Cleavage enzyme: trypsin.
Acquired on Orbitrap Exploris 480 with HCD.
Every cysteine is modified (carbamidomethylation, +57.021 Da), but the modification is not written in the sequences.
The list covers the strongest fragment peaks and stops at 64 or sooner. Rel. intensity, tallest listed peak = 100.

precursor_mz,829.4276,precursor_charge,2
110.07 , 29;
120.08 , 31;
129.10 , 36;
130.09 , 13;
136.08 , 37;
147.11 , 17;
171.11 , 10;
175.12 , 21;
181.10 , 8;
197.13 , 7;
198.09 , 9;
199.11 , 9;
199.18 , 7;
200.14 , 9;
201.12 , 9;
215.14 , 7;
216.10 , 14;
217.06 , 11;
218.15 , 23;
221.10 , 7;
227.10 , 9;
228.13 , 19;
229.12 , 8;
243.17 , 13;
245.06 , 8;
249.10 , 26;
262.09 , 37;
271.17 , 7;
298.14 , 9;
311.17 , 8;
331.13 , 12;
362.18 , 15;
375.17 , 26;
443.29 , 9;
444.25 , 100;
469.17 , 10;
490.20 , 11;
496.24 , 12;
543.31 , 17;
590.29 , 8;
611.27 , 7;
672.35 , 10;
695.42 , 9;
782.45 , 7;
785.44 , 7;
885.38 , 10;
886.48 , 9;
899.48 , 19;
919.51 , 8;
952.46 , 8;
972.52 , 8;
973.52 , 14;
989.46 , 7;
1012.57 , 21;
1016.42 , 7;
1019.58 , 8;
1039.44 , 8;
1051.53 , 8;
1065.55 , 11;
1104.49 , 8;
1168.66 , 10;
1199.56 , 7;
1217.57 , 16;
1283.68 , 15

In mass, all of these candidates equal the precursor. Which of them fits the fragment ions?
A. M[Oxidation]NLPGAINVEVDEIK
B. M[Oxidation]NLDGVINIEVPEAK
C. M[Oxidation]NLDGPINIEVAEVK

Best fit: B

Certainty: secure
Explained peaks: 147.11 -> y1, 218.15 -> y2, 444.25 -> y4, 543.31 -> y5, 672.35 -> y6, 785.44 -> y7, 899.48 -> y8, 1012.57 -> y9, 1168.66 -> y11, 1283.68 -> y12, 262.09 -> b2, 375.17 -> b3, 490.20 -> b4, 129.10 -> y1-18, 130.09 -> y1-17, 200.14 -> y2-18, 201.12 -> y2-17, 198.09 -> b2-64, 245.06 -> b2-17, 311.17 -> b3-64, 298.14 -> internal PEA